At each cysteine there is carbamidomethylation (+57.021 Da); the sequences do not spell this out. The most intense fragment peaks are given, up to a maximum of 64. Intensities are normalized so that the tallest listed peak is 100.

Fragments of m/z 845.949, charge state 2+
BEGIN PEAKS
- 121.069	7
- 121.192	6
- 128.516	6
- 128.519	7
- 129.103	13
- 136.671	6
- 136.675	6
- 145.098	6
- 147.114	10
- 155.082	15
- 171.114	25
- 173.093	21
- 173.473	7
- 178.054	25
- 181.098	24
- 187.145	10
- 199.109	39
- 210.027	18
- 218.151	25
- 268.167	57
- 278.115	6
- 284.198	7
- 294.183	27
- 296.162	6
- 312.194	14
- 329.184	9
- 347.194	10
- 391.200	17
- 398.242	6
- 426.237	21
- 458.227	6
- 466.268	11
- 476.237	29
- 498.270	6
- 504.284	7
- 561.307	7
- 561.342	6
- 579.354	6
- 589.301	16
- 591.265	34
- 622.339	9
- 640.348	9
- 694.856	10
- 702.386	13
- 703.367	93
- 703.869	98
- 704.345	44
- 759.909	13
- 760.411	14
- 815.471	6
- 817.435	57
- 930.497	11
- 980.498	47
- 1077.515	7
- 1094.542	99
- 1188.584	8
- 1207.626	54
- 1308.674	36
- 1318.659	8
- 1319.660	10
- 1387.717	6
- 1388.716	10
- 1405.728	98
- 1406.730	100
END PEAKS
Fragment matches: 147.114 (y1 +K) | 218.151 (y2 +A) | 347.194 (y3 +E) | 476.237 (y4 +E) | 591.265 (y5 +D) | 704.345 (y6 +L) | 817.435 (y7 +L) | 980.498 (y8 +Y) | 1094.542 (y9 +N) | 1207.626 (y10 +I) | 1308.674 (y11 +T) | 1405.728 (y12 +P) | 703.367 (y12^2) | 759.909 (y13^2 +L) | 173.093 (b2 +AT) | 129.103 (y1-18) | 329.184 (y3-18) | 458.227 (y4-18) | 1077.515 (y9-17) | 1387.717 (y12-18) | 694.856 (y12-17^2) | 155.082 (b2-18) | 268.167 (b3-18) | 466.268 (b5-18) | 579.354 (b6-18) | 145.098 (a2) | 171.114 (int PT-28) | 181.098 (int PT-18) | 199.109 (int PT) | 278.115 (int NY) | 294.183 (int TLP-18) | 312.194 (int TLP) | 391.200 (int INY) | 426.237 (int PTIN) | 504.284 (int INYL) | 589.301 (int PTINY) | 702.386 (int PTINYL) | 703.869 (y12^2 M+1) | 760.411 (y13^2 M+1) | 1388.716 (y12-18 M+1) | 1406.730 (y12 M+1)
Interpretation: ATLPTINYLLDEEAK, probability 99%
PTMs: none
Formula: C76H123N17O26
Explained intensity: 86%
Bonds covered: 13 of 14
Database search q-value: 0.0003
Source protein: Phosphoglycerate kinase (Pgk, Q1PZ80)
Residues: 40-54
Organism: Kuenenia stuttgartiensis
Order taken from the database: A1-T2

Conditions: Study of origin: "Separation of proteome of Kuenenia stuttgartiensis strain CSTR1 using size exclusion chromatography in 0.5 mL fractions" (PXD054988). The sample was taken from Candidatus Kuenenia stuttgartensis. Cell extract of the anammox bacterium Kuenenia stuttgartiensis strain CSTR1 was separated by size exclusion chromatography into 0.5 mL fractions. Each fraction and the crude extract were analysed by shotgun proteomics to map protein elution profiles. Sample details: run type: fraction series; strain: CSTR1; material: cell extract; extract: size exclusion fraction F3 (0.5 mL); fraction: F3. The protease used was trypsin. Mass spectrometer: Orbitrap Fusion. Fragmentation method: HCD.